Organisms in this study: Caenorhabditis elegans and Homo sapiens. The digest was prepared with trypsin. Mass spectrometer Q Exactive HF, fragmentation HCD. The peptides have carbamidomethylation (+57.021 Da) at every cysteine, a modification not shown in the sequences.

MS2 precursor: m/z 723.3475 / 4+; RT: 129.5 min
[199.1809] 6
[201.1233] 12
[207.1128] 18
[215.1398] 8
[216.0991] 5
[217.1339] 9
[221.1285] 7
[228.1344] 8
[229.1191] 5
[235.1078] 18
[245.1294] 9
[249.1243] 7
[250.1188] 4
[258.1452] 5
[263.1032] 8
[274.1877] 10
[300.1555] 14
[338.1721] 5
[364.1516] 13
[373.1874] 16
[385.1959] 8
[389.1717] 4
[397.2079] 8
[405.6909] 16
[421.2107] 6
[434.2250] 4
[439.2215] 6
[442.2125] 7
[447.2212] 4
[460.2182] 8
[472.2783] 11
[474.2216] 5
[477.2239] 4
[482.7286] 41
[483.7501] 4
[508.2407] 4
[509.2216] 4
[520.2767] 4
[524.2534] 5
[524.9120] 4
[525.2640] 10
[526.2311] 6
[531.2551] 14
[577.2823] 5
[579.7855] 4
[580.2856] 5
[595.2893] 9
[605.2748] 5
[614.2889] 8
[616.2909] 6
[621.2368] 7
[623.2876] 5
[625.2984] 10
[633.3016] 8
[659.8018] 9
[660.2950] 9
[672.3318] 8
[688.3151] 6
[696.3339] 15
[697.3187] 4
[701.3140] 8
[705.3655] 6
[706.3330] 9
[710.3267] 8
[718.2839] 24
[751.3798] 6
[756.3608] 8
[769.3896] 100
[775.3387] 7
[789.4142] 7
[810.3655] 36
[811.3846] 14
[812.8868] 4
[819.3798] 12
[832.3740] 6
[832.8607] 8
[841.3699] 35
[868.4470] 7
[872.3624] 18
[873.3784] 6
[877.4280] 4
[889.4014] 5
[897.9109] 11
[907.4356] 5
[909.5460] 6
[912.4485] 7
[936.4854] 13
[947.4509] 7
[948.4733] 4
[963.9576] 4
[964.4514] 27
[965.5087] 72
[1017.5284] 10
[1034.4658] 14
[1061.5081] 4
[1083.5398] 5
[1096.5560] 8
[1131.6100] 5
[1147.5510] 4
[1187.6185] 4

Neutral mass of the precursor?
Taking the proton mass 1.00728 off the m/z and then multiplying by 4 gives 2889.361 Da.

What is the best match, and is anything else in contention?
GHGHHVANPGPPCTFDLMPVPFQSYK
Probability: 99%

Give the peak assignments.
mz,ion
769.39,y_6
965.51,y_8
482.73,b_10^2+
810.37,b_8
841.37,b_16^2+
964.45,b_10
718.28,int. PPCTFD
235.11,int. FD-CO
405.69,b_8^2+
373.19,int. PFQ
696.33,b_7
531.26,b_11^2+
364.15,int. TFD
201.12,int. DL-CO
897.91,b_17^2+
525.26,y_4
625.30,b_6
659.80,b_13^2+
245.13,int. PF
217.13,int. PF-CO
385.20,y_6^2+
701.31,b_14-H2O^2+
397.21,y_3
1096.56,y_9
460.22,int. PFQS
710.33,b_14^2+
672.33,y_5
263.10,int. FD
832.86,b_16-NH3^2+
775.34,b_15-NH3^2+
868.45,y_7
221.13,int. TF-CO
621.24,int. PCTFD
249.12,int. TF
526.23,b_5
832.37,b_16-H2O^2+
751.38,y_6-H2O
474.22,b_10-NH3^2+
623.29,int. PFQSY
216.10,int. QS
907.44,b_9
580.29,b_12^2+ isotope
229.12,int. DL
889.40,b_9-H2O
508.24,y_4-NH3
1061.51,b_11
963.96,y_16^2+
389.17,b_4
509.22,int. PGPPC
579.79,b_12^2+
948.47,y_8-NH3

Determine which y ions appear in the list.
y3, y4, y5, y6, y7, y8, y9 and y16.

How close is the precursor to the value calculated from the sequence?
The computed m/z is 723.3443; the error is therefore +4.5 ppm.